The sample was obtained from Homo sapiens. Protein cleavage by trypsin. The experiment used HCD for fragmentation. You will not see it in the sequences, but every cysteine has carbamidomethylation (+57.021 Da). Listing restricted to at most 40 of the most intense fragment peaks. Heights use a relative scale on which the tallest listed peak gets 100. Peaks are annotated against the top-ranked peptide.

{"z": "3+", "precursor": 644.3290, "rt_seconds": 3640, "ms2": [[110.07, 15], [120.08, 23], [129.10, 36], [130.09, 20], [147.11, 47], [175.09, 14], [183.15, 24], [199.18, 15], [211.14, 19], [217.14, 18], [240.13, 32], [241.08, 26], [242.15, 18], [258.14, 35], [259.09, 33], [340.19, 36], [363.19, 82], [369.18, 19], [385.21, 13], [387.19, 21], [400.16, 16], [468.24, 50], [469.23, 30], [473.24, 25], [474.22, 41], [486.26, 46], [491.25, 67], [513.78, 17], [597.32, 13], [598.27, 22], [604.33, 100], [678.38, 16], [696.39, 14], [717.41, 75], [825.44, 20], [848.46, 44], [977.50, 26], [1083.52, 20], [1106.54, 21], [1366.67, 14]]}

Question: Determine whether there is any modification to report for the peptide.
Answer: No reportable modification.

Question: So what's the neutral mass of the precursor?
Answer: From (m/z − 1.00728) × 3 we get 1929.965 Da.

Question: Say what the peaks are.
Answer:
147.11: y1 +K
363.19: y3 +SE
491.25: y4 +Q
604.33: y5 +I
717.41: y6 +L
848.46: y7 +M
977.50: y8 +E
1106.54: y9 +E
258.14: b2 +EK
387.19: b3 +E
486.26: b4 +V
696.39: b6 +PL
825.44: b7 +E
1083.52: b9 +EE
129.10: y1-18
130.09: y1-17
473.24: y4-18
474.22: y4-17
240.13: b2-18
369.18: b3-18
468.24: b4-18
469.23: b4-17
678.38: b6-18
340.19: b6-17(2+)
183.15: PL-28 internal
211.14: PL internal
241.08: EE-18 internal
242.15: IQ internal
259.09: EE internal
598.27: PLEEE internal

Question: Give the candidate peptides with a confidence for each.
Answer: EKEVPLEEEMLIQSEK (very high, 99%)

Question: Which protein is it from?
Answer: Caprin-2 (CAPRIN2, Q6IMN6), residues 325 to 340.

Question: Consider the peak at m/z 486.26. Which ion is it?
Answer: The peak at m/z 486.26 is the ion b4, which here means the first 4 residues (EKEV), charge 1+.

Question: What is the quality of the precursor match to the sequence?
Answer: +2.4 ppm, based on a calculated m/z of 644.3274.

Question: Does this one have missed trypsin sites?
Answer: The count is 1, after K2.